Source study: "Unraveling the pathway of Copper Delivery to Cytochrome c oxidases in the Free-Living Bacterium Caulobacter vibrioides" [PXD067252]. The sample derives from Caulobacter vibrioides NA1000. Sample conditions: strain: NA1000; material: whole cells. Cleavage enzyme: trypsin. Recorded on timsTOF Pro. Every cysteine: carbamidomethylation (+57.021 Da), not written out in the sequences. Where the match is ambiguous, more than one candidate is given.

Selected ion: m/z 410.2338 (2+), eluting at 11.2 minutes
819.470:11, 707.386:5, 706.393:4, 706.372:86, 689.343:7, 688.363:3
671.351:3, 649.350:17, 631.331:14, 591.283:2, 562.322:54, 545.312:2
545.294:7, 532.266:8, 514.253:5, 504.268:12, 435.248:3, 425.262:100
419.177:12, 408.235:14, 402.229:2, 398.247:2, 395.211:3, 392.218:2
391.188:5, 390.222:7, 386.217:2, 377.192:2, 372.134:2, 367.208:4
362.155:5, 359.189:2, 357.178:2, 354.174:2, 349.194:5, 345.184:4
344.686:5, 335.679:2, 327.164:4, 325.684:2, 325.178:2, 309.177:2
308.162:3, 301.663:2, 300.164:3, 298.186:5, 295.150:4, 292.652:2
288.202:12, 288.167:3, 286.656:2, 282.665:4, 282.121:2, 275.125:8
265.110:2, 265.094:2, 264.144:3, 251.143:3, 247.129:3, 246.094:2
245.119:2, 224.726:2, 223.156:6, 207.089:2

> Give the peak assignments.
288.202: y2; 425.262: y3; 562.322: y4; 649.350: y5; 325.178: y5++; 706.372: y6; 395.211: b4; 532.266: b5; 408.235: y3-NH3; 545.294: y4-NH3; 631.331: y5-H2O; 688.363: y6-H2O; 689.343: y6-NH3; 344.686: y6-H2O++; 345.184: y6-NH3++; 377.192: b4-H2O; 514.253: b5-H2O; 367.208: a4; 504.268: a5; 247.129: HH-CO internal; 275.125: HH internal; 282.121: GSH internal; 362.155: SHH internal; 419.177: GSHH internal

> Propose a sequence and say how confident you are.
{"LGSHHIR": 0.99}

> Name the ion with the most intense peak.
It is y3 at m/z 425.262: the last 3 residues (HIR), charge 1+.

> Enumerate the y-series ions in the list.
y2, y3, y4, y5 and y6.